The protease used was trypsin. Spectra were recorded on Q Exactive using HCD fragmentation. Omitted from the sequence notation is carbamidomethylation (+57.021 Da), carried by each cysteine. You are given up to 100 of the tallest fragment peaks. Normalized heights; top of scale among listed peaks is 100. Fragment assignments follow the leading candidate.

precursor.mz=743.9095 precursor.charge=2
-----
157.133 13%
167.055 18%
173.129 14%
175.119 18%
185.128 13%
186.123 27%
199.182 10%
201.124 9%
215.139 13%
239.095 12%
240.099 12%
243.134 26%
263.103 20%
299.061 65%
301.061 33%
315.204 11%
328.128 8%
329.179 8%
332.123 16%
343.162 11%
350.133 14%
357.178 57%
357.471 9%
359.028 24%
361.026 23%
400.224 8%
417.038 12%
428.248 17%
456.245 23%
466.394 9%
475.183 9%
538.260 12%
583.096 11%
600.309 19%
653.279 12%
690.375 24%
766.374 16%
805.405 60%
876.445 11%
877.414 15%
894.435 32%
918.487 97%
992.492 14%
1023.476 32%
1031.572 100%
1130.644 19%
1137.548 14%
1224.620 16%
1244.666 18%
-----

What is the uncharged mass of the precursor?
Multiplying (m/z − 1.00728) by 2 gives a neutral mass of 1485.804 Da.

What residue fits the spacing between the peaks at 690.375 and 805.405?
Spacing 115.030 -> aspartate (D), residue mass 115.027.

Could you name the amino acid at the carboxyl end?
Arginine [R].

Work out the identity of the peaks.
y1+ +R (175.119), y6+ (690.375), y7+ +D (805.405), y8+ +L (918.487), y9+ +L (1031.572), y10+ +V (1130.644), b2+ +LE (243.134), b3+ +N (357.178), b4+ +V (456.245), a2+ (215.139), a3+ (329.179), a4+ (428.248), ENV internal (343.162)

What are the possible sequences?
LENVLLDETLTAR (99%)

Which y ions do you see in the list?
y1, y6, y7, y8, y9 and y10.

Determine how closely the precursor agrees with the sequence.
The expected m/z is 743.9092, making the error +0.4 ppm.